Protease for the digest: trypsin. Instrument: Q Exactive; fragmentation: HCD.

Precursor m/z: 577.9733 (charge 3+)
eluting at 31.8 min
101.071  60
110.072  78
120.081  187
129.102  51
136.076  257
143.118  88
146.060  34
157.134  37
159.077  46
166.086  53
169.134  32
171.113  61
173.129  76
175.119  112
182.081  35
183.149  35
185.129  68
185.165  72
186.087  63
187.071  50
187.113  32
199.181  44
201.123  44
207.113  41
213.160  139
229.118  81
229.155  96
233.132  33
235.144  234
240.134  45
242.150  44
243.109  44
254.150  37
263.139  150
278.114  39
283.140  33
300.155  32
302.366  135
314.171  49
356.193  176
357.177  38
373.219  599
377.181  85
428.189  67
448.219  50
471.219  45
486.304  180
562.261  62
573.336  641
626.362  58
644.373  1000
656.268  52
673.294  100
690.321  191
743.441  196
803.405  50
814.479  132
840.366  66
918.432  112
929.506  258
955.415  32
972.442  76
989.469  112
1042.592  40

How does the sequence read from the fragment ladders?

Precursor at m/z 577.9733 and 3+, hence neutral mass 1730.898 Da.

Take water plus a proton (19.018) as the start and read the y series from the C-terminus:
y1 175.119: +156.101 = R
y3 373.219: +198.100 = possibly P + T
y4 486.304: +113.085 = L/I
y5 573.336: +87.032 = S
y6 644.373: +71.037 = A
y7 743.441: +99.068 = V
y8 814.479: +71.038 = A
y9 929.506: +115.027 = D
y10 1042.592: +113.086 = L/I
How far from the last y ion to MH+? 689.31 = a gap, left open

b ladder, starting at 1.007 for a proton, read from the N-terminus:
b2 263.139: +262.132 = possibly V + Y
b3 377.181: +114.042 = N
b4 448.219: +71.038 = A
b5 562.261: +114.042 = N
b6 690.321: +128.060 = Q
b7 803.405: +113.084 = L/I
b8 918.432: +115.027 = D
b9 989.469: +71.037 = A

So far the sequence reads <262.132>NANQLDAVASL<198.100>R, with masses in place of the unread parts. Read L as L or I.

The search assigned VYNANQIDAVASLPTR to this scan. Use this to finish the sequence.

262.132 = VY (calculated 262.132)
198.100 = PT (calculated 198.100)
Peptide mass: 1730.895 Da (calculated).

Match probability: 0.99
Ions assigned: 101.071 Imm-Q, 136.076 Imm-Y, 143.118 internal-AV-CO, 159.077 internal-AS, 171.113 internal-AV, 173.129 internal-SL-CO, 175.119 y1, 186.087 internal-NA, 187.071 internal-DA, 187.113 y3++, 201.123 internal-SL, 229.118 internal-ID, 235.144 a2, 242.150 internal-QI, 243.109 internal-NQ, 263.139 b2, 278.114 internal-YN, 300.155 internal-IDA, 356.193 y3-NH3, 357.177 internal-QID, 373.219 y3, 377.181 b3, 428.189 internal-NANQ, 448.219 b4, 471.219 internal-NQID, 486.304 y4, 562.261 b5, 573.336 y5, 626.362 y6-H2O, 644.373 y6, 673.294 b6-NH3, 690.321 b6, 743.441 y7, 803.405 b7, 814.479 y8, 918.432 b8, 929.506 y9, 972.442 b9-NH3, 989.469 b9, 1042.592 y10